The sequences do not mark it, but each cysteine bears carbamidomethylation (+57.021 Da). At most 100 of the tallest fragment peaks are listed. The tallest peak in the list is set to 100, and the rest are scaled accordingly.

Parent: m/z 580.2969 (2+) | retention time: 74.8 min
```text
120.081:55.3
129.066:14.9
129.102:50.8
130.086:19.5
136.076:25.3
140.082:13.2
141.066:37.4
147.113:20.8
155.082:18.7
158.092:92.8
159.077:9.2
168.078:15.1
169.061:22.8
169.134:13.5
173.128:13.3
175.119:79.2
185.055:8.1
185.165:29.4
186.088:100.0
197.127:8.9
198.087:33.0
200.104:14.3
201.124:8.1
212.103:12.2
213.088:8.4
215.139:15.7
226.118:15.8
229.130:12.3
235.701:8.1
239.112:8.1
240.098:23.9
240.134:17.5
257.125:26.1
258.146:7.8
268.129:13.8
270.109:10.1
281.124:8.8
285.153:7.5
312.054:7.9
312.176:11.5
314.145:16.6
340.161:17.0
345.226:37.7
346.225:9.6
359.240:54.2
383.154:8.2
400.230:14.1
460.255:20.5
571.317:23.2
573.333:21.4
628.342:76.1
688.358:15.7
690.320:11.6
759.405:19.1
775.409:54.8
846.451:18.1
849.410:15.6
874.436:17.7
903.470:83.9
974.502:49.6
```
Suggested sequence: NAAGAFGPDLAR (confident, 99%)
Chemical formula: C50H78N16O16
Theoretical neutral mass: 1158.5782 Da
Precursor error: +0.9 ppm
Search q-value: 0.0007
Protein: Eisosome core component (PIL1, A0A229XT98)
Protein positions: 46-57
Neutral mass: 1158.579 Da
Order taken from the database: N1-A2, P8-D9, L10-A11
Interpreted peaks:
mz,ion
120.08,Imm-F
129.07,internal AG
155.08,internal GP
158.09,a2
168.08,b2-H2O
169.06,b2-NH3
175.12,y1
186.09,b2
200.10,internal AAG
213.09,internal PD
229.13,a3
239.11,b3-H2O
240.10,b3-NH3
257.13,b3
270.11,internal GPD
314.15,b4
359.24,y3
571.32,y5
628.34,y6
775.41,y7
846.45,y8
903.47,y9
974.50,y10

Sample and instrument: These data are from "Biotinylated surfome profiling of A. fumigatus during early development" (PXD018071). The sample comes from Aspergillus fumigatus CEA10. Proteins were digested with trypsin. Instrument = Q Exactive HF.